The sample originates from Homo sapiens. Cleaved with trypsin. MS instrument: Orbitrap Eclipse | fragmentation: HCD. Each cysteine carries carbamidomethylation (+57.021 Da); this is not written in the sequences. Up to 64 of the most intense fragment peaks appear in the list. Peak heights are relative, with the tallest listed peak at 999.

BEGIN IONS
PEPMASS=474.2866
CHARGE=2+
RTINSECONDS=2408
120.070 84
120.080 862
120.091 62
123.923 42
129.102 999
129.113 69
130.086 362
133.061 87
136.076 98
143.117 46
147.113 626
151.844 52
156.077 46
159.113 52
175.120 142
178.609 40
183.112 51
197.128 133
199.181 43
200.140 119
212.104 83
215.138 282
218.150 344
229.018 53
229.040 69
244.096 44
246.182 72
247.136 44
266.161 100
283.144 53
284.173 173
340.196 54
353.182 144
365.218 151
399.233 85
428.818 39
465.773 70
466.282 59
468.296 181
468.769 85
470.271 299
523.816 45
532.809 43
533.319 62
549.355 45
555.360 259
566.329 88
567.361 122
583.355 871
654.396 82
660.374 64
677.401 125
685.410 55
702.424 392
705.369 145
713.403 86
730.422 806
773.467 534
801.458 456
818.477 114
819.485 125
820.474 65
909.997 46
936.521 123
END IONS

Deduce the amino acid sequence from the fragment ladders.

Converting the precursor at m/z 474.2866 (2+) to neutral mass gives 946.559 Da.

The y-ion series, read from the C-terminus, with a start of 19.018 (water plus a proton):
y1 147.113: +128.095 = K
y2 218.150: +71.037 = A
y3 365.218: +147.068 = F
Delta (MH+ - last y): 582.35 = a gap (residues unknown)

b fragments, read from the N-terminus, starting with one proton (1.007):
b ion 399.233: +398.226 = a gap (residues unknown)
b ion 470.271: +71.038 = A
b ion 583.355: +113.084 = L/I
b ion 730.422: +147.067 = F
b ion 801.458: +71.036 = A
Whole peptide (MH+, less water) minus the last b ion: 128.10 = K

Partial sequence: (398.226 Da)ALFAK. I and L are not distinguished.

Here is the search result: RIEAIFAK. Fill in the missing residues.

Gap 398.226 -> RIE (398.228)
Total: 946.560 Da calculated, 946.559 Da from the precursor.

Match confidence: 99%
Interpreted peaks: y1-H2O = 129.10, b5 = 583.36, imm F = 120.08, b6 = 730.42, y1 = 147.11, a7 = 773.47, b7 = 801.46, a6 = 702.42, y1-NH3 = 130.09, y2 = 218.15, b4 = 470.27, a5 = 555.36, y3 = 365.22, y2-H2O = 200.14, b5-NH3 = 566.33, b6-NH3 = 713.40, b3 = 399.23, precursor-NH3++ = 465.77, a1 = 129.11, y6-H2O = 660.37